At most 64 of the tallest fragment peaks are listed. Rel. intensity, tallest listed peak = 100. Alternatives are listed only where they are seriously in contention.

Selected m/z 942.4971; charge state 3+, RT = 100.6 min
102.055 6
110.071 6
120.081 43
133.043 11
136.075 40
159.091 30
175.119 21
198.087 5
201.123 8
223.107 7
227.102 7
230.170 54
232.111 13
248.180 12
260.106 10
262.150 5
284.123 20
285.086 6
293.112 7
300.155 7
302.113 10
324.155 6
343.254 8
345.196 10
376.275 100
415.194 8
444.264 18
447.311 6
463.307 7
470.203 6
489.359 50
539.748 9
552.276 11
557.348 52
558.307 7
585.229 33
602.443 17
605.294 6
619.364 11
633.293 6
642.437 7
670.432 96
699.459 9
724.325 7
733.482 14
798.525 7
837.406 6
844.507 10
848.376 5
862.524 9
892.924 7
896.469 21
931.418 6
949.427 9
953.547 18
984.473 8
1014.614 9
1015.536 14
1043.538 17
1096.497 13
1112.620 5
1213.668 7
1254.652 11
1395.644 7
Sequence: (tmt)-DVLLPGEWDVC(cam)VTSYEMLIK(tmt) (prob. 0.99)
Formula: C123[13C]8H207N25[15N]2O37S2 | Theoretical neutral mass: 2824.4797 Da | Bonds covered: 13 of 19 | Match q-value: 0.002 | Order not fixed by the main ion series: P5-E7, W8-D9, V10-V12, S14-Y15
What each peak is:
| m/z | ion |
|---|---|
| 102.055 | Imm-E |
| 133.043 | Imm-C(cam) |
| 136.075 | Imm-Y |
| 159.091 | Imm-W |
| 201.123 | internal-VT |
| 230.170 | tag ion |
| 232.111 | internal-VC(cam)-CO |
| 260.106 | internal-VC(cam) |
| 284.123 | internal-PGE |
| 293.112 | internal-YE |
| 302.113 | internal-WD |
| 345.196 | b1 |
| 376.275 | y1 |
| 444.264 | b2 |
| 470.203 | internal-PGEW |
| 489.359 | y2 |
| 557.348 | b3 |
| 585.229 | internal-PGEWD |
| 602.443 | y3 |
| 642.437 | a4 |
| 670.432 | b4 |
| 733.482 | y4 |
| 844.507 | y5-H2O |
| 862.524 | y5 |
| 953.547 | b7 |
| 1112.620 | y7 |
| 1213.668 | y8 |
| 1254.652 | b9 |

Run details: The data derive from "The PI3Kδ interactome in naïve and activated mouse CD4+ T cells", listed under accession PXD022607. The sample comes from Mus musculus. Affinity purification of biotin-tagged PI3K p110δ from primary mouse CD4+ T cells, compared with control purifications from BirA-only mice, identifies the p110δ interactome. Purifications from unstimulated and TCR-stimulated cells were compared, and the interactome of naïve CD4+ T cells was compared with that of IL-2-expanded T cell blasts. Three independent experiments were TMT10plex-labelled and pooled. Experimental condition: material: CD4+ T cell blasts; extract: streptavidin affinity purification; mixed: p110δ-AviTag vs control pull-down, unstimulated vs TCR-stimulated. enzyme=trypsin. The instrument was Q Exactive Plus, and the fragmentation method was HCD.